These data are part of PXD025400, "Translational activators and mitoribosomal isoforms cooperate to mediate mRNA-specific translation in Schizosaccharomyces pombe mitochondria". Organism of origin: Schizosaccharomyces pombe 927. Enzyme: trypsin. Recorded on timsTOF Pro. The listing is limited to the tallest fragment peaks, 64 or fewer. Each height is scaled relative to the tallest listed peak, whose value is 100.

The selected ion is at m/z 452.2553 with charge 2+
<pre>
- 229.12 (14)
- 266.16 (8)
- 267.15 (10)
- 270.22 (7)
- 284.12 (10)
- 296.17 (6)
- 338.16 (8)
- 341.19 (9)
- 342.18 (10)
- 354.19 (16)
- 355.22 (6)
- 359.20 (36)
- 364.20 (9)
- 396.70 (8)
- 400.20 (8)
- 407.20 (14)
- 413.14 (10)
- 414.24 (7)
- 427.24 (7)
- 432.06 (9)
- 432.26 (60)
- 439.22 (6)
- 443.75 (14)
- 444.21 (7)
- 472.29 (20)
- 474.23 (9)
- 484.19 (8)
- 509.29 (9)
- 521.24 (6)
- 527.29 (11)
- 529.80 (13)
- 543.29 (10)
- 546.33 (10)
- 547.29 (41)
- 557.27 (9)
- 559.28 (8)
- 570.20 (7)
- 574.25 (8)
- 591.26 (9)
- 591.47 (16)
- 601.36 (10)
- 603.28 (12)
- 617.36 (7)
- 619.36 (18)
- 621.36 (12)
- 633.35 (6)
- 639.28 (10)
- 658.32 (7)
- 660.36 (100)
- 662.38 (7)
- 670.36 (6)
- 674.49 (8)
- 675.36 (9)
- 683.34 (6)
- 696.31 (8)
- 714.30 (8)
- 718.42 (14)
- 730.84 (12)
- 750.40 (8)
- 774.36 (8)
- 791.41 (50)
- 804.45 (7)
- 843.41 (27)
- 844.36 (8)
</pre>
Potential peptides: {"QGVFLPSR": "98%"}
Mods: none | Protein: Uncharacterized J domain-containing protein C63.03 (SPCC63.03, Q9Y7T0) | Protein positions: 599-606 | Protein's organism: Schizosaccharomyces pombe | Measured neutral mass: 902.496 Da | Order taken from the database: Q1-G2, P6-R8
Peak identities: 267.15 is b3-H2O; 341.19 is y3-H2O; 342.18 is y3-NH3; 359.20 is y3; 443.75 is parent-NH3^2; 472.29 is y4; 527.29 is b5-H2O; 601.36 is y5-H2O; 619.36 is y5; 718.42 is y6